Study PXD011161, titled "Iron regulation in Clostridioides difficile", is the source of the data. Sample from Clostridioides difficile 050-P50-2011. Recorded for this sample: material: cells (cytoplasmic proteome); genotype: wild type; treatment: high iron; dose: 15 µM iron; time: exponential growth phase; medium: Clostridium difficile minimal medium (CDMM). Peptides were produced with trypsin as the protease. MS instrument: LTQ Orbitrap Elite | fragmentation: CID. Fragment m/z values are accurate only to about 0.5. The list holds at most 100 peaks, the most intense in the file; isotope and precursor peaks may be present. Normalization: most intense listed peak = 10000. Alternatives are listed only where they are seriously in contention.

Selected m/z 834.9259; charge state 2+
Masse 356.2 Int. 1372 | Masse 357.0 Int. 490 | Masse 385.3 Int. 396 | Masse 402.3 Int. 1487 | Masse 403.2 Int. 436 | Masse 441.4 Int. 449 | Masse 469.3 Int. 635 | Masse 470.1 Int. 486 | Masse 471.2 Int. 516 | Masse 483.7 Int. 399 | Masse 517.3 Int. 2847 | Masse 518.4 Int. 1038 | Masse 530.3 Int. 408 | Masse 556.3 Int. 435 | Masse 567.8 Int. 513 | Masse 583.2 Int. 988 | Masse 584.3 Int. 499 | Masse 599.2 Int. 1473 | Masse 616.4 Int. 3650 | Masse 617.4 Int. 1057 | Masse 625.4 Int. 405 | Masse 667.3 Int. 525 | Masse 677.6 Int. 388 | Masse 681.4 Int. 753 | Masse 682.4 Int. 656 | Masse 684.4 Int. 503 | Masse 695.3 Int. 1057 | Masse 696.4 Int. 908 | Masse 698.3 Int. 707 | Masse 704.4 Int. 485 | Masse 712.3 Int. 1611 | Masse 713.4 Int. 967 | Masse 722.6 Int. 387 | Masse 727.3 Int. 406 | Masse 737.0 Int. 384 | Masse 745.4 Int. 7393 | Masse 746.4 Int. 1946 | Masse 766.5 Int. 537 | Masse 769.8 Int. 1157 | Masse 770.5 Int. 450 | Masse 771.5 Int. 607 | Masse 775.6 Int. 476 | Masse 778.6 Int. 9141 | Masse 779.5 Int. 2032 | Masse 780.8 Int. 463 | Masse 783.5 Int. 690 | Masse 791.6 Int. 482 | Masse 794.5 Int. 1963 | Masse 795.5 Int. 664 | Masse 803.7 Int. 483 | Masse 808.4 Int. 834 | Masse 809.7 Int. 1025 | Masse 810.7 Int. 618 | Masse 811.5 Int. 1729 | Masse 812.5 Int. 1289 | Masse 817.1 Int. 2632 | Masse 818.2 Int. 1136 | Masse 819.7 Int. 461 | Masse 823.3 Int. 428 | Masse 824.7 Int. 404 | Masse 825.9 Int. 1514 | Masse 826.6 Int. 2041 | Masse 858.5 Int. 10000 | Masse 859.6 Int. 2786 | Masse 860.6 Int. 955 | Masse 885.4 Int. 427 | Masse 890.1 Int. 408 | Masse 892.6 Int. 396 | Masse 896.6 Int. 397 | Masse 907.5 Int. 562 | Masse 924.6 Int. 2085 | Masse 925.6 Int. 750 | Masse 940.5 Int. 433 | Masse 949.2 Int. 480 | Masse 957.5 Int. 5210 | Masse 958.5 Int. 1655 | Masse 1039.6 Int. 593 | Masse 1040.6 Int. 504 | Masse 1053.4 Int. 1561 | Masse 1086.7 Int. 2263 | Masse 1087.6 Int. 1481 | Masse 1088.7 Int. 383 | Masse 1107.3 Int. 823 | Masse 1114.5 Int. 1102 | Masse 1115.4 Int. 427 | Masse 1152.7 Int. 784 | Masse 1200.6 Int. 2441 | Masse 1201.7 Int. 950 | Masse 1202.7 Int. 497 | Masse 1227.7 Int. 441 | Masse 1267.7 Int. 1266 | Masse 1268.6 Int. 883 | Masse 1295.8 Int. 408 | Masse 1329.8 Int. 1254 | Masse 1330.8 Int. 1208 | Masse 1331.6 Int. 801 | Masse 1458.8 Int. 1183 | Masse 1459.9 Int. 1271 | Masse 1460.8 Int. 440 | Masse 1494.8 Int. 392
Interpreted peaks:
  402.3 y(3) +NIR
  517.3 y(4) +D
  616.4 y(5) +V
  745.4 y(6) +E
  858.5 y(7) +I
  957.5 y(8) +V
  1086.7 y(9) +E
  1200.6 y(10) +N
  1329.8 y(11) +E
  1458.8 y(12) +E
  778.6 y(13)++ +P
  469.3 b(4)
  583.2 b(5) +N
  712.3 b(6) +E
  811.5 b(7) +V
  924.6 b(8) +I
  1053.4 b(9) +E
  1152.7 b(10) +V
  1267.7 b(11) +D
  1494.8 b(13) +NI
  385.3 y(3)-NH3
  940.5 y(8)-NH3
  695.3 b(6)-NH3
  907.5 b(8)-NH3
  684.4 a(6)
  825.9 precursor-H2O++
  403.2 y(3) M+1
  518.4 y(4) M+1
  584.3 b(5) M+1
  617.4 y(5) M+1
  713.4 b(6) M+1
  746.4 y(6) M+1
  859.6 y(7) M+1
  925.6 b(8) M+1
  958.5 y(8) M+1
  1087.6 y(9) M+1
  1201.7 y(10) M+1
  1268.6 b(11) M+1
  1330.8 y(11) M+1
  1459.9 y(12) M+1
Putative peptide: LPEENEVIEVDNIR - 99%
Formula: C71H117N19O27
Mass error: +0.4 ppm
Explained intensity: 65%
Neutral mass: 1667.837 Da